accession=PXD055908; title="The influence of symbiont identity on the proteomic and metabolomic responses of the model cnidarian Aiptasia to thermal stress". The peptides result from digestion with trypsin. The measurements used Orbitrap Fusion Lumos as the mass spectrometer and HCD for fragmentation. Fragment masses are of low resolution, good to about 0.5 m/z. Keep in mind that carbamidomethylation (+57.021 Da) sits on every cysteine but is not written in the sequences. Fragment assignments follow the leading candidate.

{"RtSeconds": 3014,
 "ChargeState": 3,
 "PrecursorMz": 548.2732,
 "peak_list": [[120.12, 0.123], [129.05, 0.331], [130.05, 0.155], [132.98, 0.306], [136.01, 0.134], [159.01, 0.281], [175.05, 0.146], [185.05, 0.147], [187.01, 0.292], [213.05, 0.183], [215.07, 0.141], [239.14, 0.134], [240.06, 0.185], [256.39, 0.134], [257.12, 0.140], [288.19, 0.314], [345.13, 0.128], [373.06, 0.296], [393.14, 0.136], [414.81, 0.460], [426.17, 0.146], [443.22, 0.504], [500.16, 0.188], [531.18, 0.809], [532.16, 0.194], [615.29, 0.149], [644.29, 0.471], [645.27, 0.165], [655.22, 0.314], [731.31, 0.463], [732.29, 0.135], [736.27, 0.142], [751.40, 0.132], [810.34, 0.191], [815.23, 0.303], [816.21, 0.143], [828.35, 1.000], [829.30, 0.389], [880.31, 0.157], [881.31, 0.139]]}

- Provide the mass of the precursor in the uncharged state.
  Mass (neutral) 1641.798 Da, computed as (m/z − 1.00728) × 3.

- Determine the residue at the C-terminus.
  Arginine (R)

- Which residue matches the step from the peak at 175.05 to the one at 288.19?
  The separation is 113.14, consistent with leucine or isoleucine (L/I) at residue mass 113.08.

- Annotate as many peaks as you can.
  129.05  b2^2
159.01  immonium W
175.05  y1
239.14  b2-H2O
240.06  b2-NH3
257.12  b2
288.19  y2
414.81  y7^2
426.17  b3-NH3
443.22  b3
500.16  b8^2
531.18  y4
532.16  y4 iso1
644.29  y5
645.27  y5 iso1
655.22  b5
731.31  y6
732.29  y6 iso1
810.34  y7-H2O
815.23  b6
816.21  b6 iso1
828.35  y7
829.30  y7 iso1

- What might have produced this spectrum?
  {"KQWPDCPSINEIR": "99%"}

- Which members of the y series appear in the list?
  y1, y2, y4, y5, y6 and y7.

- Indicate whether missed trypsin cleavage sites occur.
  Count: 1. Location: after K1.

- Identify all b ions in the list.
  b2, b3, b5, b6 and b8.